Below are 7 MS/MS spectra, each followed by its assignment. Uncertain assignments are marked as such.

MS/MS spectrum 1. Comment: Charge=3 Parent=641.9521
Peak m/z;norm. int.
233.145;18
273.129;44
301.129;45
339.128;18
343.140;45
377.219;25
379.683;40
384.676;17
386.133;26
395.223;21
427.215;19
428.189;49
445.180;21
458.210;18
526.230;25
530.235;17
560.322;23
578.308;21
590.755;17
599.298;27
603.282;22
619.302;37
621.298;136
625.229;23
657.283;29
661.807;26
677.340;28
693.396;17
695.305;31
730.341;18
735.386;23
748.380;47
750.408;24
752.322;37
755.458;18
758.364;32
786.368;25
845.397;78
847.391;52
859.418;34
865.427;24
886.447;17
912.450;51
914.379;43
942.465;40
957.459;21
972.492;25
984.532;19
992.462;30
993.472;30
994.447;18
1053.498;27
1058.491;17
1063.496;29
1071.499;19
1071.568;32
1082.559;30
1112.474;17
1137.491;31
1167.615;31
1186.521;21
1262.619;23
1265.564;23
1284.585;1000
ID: HYWDTASAFSHSMDLR - fairly high
Backbone bonds with an ion: 7 of 15; Protein match: Hormone-sensitive lipase (Lipe, E9Q4M2); Residues: 302-317; Species: Mus musculus; Precursor neutral mass: 1922.834 Da; Residues the ladder does not order: H1-Y2, W3-D4, T5-S7, S12-R16
Peak identities: 301.129 (b2), 343.140 (b5-H2O++), 379.683 (y6++), 603.282 (y5-H2O), 621.298 (y5), 661.807 (y12++), 752.322 (b13-H2O++), 758.364 (y6), 845.397 (y7), 914.379 (b8-H2O), 992.462 (y8), 993.472 (y8 13C), 1063.496 (y9)

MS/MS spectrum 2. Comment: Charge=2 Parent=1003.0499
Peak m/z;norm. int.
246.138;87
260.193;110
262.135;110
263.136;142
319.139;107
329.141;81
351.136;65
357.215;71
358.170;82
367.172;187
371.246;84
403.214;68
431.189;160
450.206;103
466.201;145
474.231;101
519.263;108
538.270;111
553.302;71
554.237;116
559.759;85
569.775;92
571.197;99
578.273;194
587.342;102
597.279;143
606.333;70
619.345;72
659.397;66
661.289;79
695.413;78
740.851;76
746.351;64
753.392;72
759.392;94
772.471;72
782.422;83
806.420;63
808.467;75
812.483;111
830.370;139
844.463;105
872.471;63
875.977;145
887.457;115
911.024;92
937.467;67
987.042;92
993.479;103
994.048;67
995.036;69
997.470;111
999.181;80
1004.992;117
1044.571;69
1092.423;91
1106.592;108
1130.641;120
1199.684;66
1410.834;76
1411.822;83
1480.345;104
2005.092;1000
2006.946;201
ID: THQTQPLWLQLGQVLDK - fairly high
Backbone bonds with an ion: 5 of 16; Protein match: Ubiquitin-like protein 4B (Ubl4b, Q9CQ84); Residues: 82-98; Species: Mus musculus; Precursor neutral mass: 2004.085 Da; Residues the ladder does not order: T1-Q3, T4-L7, W8-L9, L11-L15, D16-K17
Peak identities: 262.135 (y2), 357.215 (y3-H2O), 367.172 (b3), 450.206 (b4-H2O), 553.302 (b9++), 578.273 (b5-H2O), 772.471 (y7), 806.420 (b7), 872.471 (b15++), 994.048 (p-H2O++), 1199.684 (y10), 2005.092 (p)

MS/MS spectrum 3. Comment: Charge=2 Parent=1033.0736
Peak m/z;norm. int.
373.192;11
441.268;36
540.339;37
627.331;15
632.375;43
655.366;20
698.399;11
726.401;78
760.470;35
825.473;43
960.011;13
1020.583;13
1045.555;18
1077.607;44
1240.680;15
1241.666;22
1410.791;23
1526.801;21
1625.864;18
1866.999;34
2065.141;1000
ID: VVELVDAVYGPYKPFQLK - high
Backbone bonds with an ion: 11 of 17; Protein match: Conserved oligomeric Golgi complex subunit 7 (Cog7, Q3UM29); Residues: 344-361; Species: Mus musculus; Precursor neutral mass: 2064.133 Da; Residues the ladder does not order: E3-L4, P11-Y12, P14-L17
Peak identities: 441.268 (b4), 540.339 (b5), 632.375 (y5), 655.366 (b6), 726.401 (b7), 760.470 (y6), 825.473 (b8), 960.011 (b17++), 1020.583 (y8), 1045.555 (b10), 1077.607 (y9), 1240.680 (y10), 1410.791 (y12), 1866.999 (y16), 2065.141 (p)

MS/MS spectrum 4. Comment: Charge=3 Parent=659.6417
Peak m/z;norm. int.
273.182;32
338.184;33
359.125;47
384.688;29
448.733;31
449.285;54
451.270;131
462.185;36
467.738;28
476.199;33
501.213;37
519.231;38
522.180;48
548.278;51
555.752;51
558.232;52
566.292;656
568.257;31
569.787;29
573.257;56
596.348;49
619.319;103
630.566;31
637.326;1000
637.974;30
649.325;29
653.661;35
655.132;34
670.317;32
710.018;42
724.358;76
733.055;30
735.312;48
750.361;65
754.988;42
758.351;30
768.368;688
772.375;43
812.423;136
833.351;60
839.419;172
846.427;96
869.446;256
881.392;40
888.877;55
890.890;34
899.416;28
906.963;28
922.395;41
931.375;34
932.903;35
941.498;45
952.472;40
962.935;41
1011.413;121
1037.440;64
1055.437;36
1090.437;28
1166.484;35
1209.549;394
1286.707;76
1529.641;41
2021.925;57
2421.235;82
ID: EGAFVYSDRSPMQTFNK - low
Precursor neutral mass: 1975.903 Da
Peak identities: 384.688 (y6++), 619.319 (y5-H2O), 637.326 (y5), 750.361 (y6-H2O), 768.368 (y6), 1209.549 (b11)

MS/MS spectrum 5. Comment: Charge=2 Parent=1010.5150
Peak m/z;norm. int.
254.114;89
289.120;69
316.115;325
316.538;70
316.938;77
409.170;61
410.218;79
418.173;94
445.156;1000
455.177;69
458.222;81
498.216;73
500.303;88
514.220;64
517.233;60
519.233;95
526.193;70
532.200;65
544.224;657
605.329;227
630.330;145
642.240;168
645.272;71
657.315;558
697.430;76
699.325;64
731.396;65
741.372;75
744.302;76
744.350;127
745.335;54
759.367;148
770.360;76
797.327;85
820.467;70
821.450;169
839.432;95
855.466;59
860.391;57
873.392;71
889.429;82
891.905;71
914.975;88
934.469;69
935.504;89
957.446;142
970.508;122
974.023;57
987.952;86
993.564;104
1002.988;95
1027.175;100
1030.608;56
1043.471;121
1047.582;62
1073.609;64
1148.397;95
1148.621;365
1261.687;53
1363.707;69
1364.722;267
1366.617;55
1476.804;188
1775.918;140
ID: DAEEVISQTIDTIVDMIK - fairly high
Backbone bonds with an ion: 8 of 17; Protein match: Collagen alpha-1(VI) chain (Col6a1, Q04857); Residues: 222-239; Species: Mus musculus; Precursor neutral mass: 2019.015 Da; Residues the ladder does not order: D1-E3, I10-I13, V14-K18
Peak identities: 316.115 (b3), 445.156 (b4), 458.222 (int QTID), 544.224 (b5), 605.329 (y5), 630.330 (y11-NH3++), 657.315 (b6), 744.350 (b7), 1047.582 (y9), 1148.621 (y10), 1363.707 (y12), 1476.804 (y13)

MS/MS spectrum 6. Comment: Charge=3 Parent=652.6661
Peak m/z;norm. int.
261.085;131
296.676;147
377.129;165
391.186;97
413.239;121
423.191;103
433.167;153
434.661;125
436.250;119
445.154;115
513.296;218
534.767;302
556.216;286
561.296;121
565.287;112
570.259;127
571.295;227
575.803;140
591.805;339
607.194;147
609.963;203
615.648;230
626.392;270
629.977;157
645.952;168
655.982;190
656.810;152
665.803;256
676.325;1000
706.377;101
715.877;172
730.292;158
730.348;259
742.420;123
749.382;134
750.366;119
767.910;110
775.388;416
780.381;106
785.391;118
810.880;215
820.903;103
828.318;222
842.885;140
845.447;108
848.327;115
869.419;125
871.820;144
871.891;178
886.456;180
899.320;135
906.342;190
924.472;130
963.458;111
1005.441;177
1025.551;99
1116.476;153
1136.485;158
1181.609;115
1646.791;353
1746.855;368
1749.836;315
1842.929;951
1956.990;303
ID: LPVSTKPVEDDVDVASER - high
Backbone bonds with an ion: 9 of 17; Protein match: ATP-binding cassette sub-family A member 2 (Abca2, P41234); Residues: 2021-2038; Species: Mus musculus; Precursor neutral mass: 1954.976 Da; Residues the ladder does not order: P2-V3, T5-K6, P7-E9, V14-A15, S16-R18
Peak identities: 391.186 (y3), 445.154 (int DDVD), 561.296 (y5), 626.392 (b6), 656.810 (y12-H2O++), 665.803 (y12++), 676.325 (y6), 775.388 (y7), 780.381 (y14++), 1005.441 (y9), 1116.476 (y10-H2O), 1181.609 (b11), 1646.791 (y15), 1842.929 (y17)

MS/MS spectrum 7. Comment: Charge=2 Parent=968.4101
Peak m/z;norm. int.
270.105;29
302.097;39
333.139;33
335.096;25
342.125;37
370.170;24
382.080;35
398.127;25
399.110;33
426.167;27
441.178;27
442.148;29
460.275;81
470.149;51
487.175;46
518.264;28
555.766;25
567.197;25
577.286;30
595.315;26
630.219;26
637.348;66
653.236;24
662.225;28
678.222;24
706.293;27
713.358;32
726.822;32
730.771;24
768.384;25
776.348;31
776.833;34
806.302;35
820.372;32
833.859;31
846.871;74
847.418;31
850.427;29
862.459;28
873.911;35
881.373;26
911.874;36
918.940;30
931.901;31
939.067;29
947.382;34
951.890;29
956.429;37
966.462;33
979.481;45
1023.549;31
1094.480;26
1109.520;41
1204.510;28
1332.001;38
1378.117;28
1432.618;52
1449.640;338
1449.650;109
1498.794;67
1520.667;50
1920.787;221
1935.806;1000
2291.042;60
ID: NENGAPEDEENFEEAIK selected as M+1 - fairly high
Backbone bonds with an ion: 4 of 16; Precursor neutral mass: 1934.806 Da (M+1 peak); Residues the ladder does not order: N1-G4, P6-E10, N11-E13, E14-K17
Peak identities: 398.127 (b4-NH3), 460.275 (y4), 850.427 (y7), 1432.618 (y12-NH3), 1449.640 (y12), 1520.667 (y13)

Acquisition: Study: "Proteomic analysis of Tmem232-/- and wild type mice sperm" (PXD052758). The analysed material came from Mus musculus. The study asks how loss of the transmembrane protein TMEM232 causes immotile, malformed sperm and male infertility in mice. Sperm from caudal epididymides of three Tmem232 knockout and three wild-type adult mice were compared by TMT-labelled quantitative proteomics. Protease: trypsin. These spectra were measured on timsTOF Pro. These are deconvoluted peaks, so an ion of higher charge, the precursor included, can appear at its 1+ m/z.